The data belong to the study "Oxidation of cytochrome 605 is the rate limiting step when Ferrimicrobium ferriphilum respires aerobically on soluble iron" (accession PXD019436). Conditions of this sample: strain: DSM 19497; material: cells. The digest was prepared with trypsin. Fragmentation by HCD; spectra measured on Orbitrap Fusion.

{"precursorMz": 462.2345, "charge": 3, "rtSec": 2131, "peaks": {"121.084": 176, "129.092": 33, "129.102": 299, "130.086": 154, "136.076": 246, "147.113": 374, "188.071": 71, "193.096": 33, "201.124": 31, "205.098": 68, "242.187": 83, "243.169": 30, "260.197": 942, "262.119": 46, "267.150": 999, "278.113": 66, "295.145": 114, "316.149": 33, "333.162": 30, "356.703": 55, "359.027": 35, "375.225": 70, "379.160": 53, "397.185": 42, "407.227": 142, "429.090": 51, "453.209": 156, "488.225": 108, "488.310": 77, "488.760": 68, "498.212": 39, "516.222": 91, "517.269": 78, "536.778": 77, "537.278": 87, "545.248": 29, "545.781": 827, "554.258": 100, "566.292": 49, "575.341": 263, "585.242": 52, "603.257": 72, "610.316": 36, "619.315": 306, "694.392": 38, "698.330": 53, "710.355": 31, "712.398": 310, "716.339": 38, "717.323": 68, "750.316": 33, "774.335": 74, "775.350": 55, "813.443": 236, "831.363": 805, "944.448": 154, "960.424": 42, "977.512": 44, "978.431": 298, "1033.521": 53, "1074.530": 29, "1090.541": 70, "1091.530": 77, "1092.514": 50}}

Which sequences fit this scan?
FFGGYTHSLDLK
Chance of being right: 0.99

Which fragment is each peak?
  267.15 a2+
  260.20 y2+
  545.78 y10++
  147.11 y1+
  712.40 y6+
  619.32 y11++
  129.10 y1-H2O+
  575.34 y5+
  136.08 immonium Y
  813.44 y7+
  453.21 int. HSLD
  130.09 y1-NH3+
  407.23 y7++
  295.15 b2+
  537.28 y10-H2O++ isotope
  242.19 y2-H2O+
  517.27 y9++
  536.78 y10-H2O++
  488.31 y4+
  375.23 y3+
  205.10 int. FG
  488.76 y8++
  278.11 int. GGY
  356.70 y6++
  379.16 int. GGYT
  262.12 int. FGG
  694.39 y6-H2O+
  316.15 int. SLD
  201.12 int. SL
  243.17 y2-NH3+

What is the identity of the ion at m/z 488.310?
Peak at m/z 488.310, assigned y4+: the last 4 residues (LDLK), charge 1+.

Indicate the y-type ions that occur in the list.
y1, y2, y3, y4, y5, y6, y7, y8, y9, y10 and y11.